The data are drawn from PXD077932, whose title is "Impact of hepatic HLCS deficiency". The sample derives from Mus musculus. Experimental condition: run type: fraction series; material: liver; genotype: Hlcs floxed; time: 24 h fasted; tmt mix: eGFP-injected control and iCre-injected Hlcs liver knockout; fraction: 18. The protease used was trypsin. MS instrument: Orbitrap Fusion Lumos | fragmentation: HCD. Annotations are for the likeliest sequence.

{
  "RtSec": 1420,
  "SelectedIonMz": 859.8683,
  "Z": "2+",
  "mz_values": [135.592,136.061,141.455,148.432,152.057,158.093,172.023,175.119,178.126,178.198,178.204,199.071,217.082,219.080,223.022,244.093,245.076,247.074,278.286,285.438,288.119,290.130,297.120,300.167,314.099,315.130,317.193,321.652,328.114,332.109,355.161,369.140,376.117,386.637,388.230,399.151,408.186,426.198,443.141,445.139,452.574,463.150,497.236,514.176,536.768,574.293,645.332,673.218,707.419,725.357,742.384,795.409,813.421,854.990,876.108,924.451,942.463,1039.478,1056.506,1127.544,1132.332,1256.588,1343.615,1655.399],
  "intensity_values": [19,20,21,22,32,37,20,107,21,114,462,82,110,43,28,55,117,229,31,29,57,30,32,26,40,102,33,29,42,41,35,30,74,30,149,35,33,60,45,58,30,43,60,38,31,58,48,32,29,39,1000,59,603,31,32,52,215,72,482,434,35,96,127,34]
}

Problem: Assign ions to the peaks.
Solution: y1 = 175.119; y3 = 317.193; y4 = 388.230; y6 = 574.293; y7 = 645.332; y8 = 742.384; y9 = 813.421; y10 = 942.463; y11 = 1056.506; y12 = 1127.544; y13 = 1256.588; y14 = 1343.615; b2 = 247.074; b3 = 376.117; b4 = 463.150; y1-NH3 = 158.093; y3-NH3 = 300.167; y8-NH3 = 725.357; y9-H2O = 795.409; y10-H2O = 924.451; y11-NH3 = 1039.478; b4-H2O = 445.139; a2 = 219.080; ES-H2O internal = 199.071; ES internal = 217.082; NE internal = 244.093; DE internal = 245.076; SEA internal = 288.119; EAN-H2O internal = 297.120; DES-H2O internal = 314.099; EAN internal = 315.130; DES internal = 332.109; PAGE internal = 355.161; PAGEA internal = 426.198; PAGEAA internal = 497.236

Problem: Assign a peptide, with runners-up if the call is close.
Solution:
#1 MDESEANEAPAGEAAAR - very strong

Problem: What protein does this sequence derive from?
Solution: Oxidation resistance protein 1 (Oxr1, Q4KMM3), residues 626 to 642.

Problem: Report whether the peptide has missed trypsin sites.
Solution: Count: 0.

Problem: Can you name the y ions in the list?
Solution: y1, y3, y4, y6, y7, y8, y9, y10, y11, y12, y13 and y14.

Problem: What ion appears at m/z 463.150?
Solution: The peak at m/z 463.150 belongs to b4, i.e. the first 4 residues (MDES), charge 1+.